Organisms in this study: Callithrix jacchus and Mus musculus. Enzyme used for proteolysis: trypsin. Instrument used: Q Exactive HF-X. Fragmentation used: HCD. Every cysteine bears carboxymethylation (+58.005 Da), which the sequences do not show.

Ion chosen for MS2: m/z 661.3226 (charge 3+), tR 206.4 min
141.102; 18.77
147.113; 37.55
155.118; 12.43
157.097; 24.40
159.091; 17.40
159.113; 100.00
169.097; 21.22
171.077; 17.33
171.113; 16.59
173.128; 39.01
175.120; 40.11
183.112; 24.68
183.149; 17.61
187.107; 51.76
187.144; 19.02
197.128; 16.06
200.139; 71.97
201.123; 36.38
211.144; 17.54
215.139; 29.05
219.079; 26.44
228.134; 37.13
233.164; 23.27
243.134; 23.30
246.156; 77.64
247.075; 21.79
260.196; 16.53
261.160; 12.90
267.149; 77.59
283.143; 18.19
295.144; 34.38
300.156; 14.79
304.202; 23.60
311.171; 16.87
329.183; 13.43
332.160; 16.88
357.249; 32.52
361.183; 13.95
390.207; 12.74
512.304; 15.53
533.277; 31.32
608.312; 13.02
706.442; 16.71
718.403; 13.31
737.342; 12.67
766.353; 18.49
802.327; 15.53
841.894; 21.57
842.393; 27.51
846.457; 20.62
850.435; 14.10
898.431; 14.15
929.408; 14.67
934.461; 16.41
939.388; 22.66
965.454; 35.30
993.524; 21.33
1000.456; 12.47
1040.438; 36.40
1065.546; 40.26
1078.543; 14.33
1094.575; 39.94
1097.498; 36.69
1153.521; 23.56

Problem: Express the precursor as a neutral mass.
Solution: M = (m/z − 1.00728) × 3 = 1980.946 Da.

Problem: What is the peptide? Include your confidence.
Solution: SVIGSGSQLLTHYYDDAR - high, 99%

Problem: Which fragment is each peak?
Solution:
159.113	a2
169.097	b2-18
175.120	y1
187.107	b2
246.156	y2
311.171	int(SQL-18)
329.183	int(SQL)
361.183	y3
802.327	y6
841.894	y15^2
842.393	y15^2 iso1
898.431	y16^2
939.388	y7
1040.438	y8
1153.521	y9

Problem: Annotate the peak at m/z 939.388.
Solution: Identity of m/z 939.388: y7 - the last 7 residues (HYYDDAR), charge 1+.

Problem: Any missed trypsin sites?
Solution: Zero.

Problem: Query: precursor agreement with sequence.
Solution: Referenced to the computed m/z of 661.3253, the error is -4.1 ppm.

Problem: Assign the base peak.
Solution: The identity of the m/z 159.113 peak is a2: the first 2 residues (SV), charge 1+, minus CO.